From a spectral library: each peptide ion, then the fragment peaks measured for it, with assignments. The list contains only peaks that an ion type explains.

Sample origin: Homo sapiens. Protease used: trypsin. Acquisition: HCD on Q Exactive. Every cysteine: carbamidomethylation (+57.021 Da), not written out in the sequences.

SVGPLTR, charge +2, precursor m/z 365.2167
{159.1125, 100} a2
{543.3242, 74} y5
{187.1075, 14} b2
{175.1188, 12} y1
{243.6548, 11} y4++
{389.2502, 9} y3
{486.3030, 8} y4
{127.0865, 7} GP-CO internal
{155.0812, 7} GP internal
{526.2989, 4} y5-NH3
{276.1662, 4} y2
{272.1658, 3} y5++
{259.1402, 3} y2-NH3
{525.3158, 2} y5-H2O
{268.1641, 1} GPL internal
{244.1289, 1} b3
{158.0923, 1} y1-NH3
{112.0872, 1} imm. R-NH3
ID confidence: 99%

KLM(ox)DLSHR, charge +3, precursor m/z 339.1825
{399.2097, 100} y3
{175.1189, 85} y1
{110.0718, 67} imm. H
{312.1779, 56} y2
{504.2481, 41} b4
{156.5933, 14} y2++
ID confidence: 95%